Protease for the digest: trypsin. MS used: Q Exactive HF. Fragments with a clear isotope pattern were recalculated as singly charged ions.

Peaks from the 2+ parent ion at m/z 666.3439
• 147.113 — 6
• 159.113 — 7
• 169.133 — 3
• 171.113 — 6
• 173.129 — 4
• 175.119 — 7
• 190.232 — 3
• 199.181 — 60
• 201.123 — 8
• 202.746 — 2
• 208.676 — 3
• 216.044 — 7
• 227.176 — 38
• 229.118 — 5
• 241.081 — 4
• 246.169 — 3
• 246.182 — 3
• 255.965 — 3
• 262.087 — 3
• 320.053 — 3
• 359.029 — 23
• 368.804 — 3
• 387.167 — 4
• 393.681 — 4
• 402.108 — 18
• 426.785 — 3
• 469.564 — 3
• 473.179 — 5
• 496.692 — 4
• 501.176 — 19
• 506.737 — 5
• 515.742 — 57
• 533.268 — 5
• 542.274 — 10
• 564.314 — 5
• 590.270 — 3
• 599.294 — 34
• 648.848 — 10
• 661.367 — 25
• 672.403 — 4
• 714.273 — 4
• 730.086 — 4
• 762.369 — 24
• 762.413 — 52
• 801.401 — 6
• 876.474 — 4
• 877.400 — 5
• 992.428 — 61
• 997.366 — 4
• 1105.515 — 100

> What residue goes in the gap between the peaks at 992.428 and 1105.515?
They sit 113.087 apart, and that matches leucine or isoleucine (L/I) (residue mass 113.084).

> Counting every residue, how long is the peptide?
Peptide length = 12 residues.

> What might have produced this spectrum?
- ILLDDTQSEAAR | 99%

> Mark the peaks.
175.119 y1 | 199.181 a2 | 201.123 int LD-CO | 227.176 b2 | 229.118 int LD | 533.268 y5 | 762.369 y7 | 877.400 y8 | 992.428 y9 | 1105.515 y10

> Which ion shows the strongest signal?
Ion y10 is the peak at m/z 1105.515: the last 10 residues (LDDTQSEAAR), charge 1+.